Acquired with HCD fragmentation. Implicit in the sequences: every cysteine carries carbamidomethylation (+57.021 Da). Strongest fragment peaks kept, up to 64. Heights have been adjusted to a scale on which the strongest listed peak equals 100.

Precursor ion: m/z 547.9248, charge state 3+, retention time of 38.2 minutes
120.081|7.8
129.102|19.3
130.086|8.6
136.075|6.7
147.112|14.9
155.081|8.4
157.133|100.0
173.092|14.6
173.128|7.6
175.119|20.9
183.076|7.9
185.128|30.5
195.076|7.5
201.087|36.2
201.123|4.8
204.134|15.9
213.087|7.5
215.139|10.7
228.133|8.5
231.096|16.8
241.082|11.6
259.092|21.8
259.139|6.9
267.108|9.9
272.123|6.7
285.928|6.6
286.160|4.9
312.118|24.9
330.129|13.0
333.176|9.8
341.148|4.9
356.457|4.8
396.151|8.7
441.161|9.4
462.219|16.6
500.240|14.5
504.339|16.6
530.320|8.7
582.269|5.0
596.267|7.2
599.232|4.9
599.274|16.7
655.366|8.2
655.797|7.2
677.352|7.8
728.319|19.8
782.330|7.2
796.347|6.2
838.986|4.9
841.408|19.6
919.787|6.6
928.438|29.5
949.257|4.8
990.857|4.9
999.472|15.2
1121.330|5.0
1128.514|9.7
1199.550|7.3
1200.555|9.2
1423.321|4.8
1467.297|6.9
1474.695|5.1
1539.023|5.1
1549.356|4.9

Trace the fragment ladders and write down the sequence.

Precursor at m/z 547.9248 and 3+, hence neutral mass 1640.753 Da.

Stepping through the y ions from the C-terminus, beginning from water plus a proton (19.018):
y1 147.112: +128.094 = K
y2 204.134: +57.022 = G
y3 333.176: +129.042 = E
y4 462.219: +129.043 = E
y5 599.274: +137.055 = H
y6 728.319: +129.045 = E
y7 841.408: +113.089 = L/I
y8 928.438: +87.030 = S
y9 999.472: +71.034 = A
y10 1128.514: +129.042 = E
y11 1199.550: +71.036 = A
Whole peptide (MH+) minus the last y ion: 442.21 = a gap of unknown composition

These steps get as far as <442.21>AEASLEHEEGK, leaving the gaps open. Each L may be isoleucine.

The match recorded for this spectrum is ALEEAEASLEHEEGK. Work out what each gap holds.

ALEE weighs 442.206, for the gap of 442.21.
The whole peptide comes to 1640.753 Da, against 1640.753 measured.

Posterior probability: 0.99
Explained peaks: 157.13 a2; 201.09 int. EA; 185.13 b2; 928.44 y8; 312.12 int. EEA-H2O; 259.09 int. EE; 728.32 y6; 841.41 y7; 129.10 y1-H2O; 231.10 int. EE-CO; 599.27 y5; 462.22 y4; 204.13 y2; 999.47 y9; 147.11 y1; 173.09 int. EA-CO; 500.24 y9^2+; 330.13 int. EEA; 241.08 int. EE-H2O; 267.11 int. EH; 333.18 y3; 1128.51 y10; 1200.56 y11 isotope; 396.15 int. EHE; 130.09 y1-NH3; 183.08 int. EA-H2O; 173.13 int. SL-CO; 1199.55 y11; 655.80 y12-H2O^2+; 272.12 int. AEA; 201.12 int. SL